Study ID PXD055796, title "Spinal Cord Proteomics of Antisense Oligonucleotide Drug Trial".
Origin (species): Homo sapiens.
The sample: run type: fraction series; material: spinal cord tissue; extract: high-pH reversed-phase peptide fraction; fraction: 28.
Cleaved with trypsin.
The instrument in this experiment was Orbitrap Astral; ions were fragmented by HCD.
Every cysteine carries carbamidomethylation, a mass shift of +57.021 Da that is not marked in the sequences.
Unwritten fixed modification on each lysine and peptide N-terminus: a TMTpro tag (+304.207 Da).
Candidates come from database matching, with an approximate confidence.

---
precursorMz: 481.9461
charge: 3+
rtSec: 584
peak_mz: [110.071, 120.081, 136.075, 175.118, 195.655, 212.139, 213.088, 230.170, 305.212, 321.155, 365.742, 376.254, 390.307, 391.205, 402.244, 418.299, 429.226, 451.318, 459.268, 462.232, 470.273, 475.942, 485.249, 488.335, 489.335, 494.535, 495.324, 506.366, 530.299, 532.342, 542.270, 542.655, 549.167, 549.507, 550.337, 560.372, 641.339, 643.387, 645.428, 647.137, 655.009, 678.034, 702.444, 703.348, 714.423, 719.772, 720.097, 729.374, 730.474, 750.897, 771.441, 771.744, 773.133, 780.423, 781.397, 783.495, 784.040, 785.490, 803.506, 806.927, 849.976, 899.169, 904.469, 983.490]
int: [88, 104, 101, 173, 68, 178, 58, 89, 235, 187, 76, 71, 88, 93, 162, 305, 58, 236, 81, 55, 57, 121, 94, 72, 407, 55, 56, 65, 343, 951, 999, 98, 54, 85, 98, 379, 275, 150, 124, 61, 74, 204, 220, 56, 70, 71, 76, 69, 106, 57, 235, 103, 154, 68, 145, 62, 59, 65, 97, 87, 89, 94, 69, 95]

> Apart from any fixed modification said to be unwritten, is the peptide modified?
No modifications to list.

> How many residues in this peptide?
Peptide length = 10 residues.

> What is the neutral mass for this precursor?
Applying (m/z − 1.00728) × 3 yields 1442.816 Da.

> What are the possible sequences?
{"LNLGTVGFYR": "99%"}

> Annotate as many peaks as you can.
immonium F: 120.08
immonium Y: 136.08
y1: 175.12
cleaved tag: 305.21
y2-NH3: 321.16
a1: 390.31
y7-H2O 2+: 391.21
b1: 418.30
prec-H2O 3+: 475.94
y3: 485.25
b2: 532.34
y4: 542.27
y5: 641.34
b3: 645.43
b4: 702.44
y7-H2O: 781.40
b5-H2O: 785.49
Further peaks fit a co-eluting peptide: ALALGALQNIR (3+, m/z 481.97): y3 402.24, b2 489.34, b3 560.37, y5 643.39, y6 714.42, b5 730.47, y7 771.44